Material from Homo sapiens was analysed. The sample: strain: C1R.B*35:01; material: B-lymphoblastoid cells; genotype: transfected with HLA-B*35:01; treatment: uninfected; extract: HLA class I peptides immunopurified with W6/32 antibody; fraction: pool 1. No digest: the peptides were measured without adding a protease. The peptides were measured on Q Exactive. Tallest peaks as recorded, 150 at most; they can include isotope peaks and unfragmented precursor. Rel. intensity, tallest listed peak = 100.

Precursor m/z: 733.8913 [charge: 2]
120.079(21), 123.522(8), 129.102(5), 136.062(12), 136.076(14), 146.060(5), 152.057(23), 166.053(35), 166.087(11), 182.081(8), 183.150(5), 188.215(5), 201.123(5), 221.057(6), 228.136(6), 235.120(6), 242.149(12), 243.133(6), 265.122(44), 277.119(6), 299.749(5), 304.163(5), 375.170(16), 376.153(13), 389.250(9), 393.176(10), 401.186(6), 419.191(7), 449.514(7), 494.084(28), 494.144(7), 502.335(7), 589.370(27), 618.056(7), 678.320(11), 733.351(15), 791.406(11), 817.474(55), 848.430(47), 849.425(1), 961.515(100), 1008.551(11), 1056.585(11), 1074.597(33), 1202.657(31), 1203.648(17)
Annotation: 166.053 is y1 +M[Oxidation] | 265.122 is y2 +V | 393.176 is y3 +Q | 235.120 is b2 +HP | 678.320 is b6 | 791.406 is b7 +L | 848.430 is b8 +G | 961.515 is b9 +L | 1074.597 is b10 +I | 1202.657 is b11 +Q | 201.123 is y2-CH4SO | 375.170 is y3-H2O | 376.153 is y3-NH3 | 1056.585 is b10-H2O | 228.136 is internal QV | 242.149 is internal IQ
Proposed sequence: HPQSDLLGLIQVM[Oxidation]
Assignment confidence: confident, 99%
Elemental formula: C64H107N17O20S; Calculated monoisotopic mass: 1465.7599 Da; Error: +5.6 ppm; Bond coverage: 8 of 12; Source protein: Tumor susceptibility gene 101 protein (TSG101, Q99816); Measured neutral mass: 1465.768 Da; Order not fixed by the main ion series: H1-P2, Q3-L6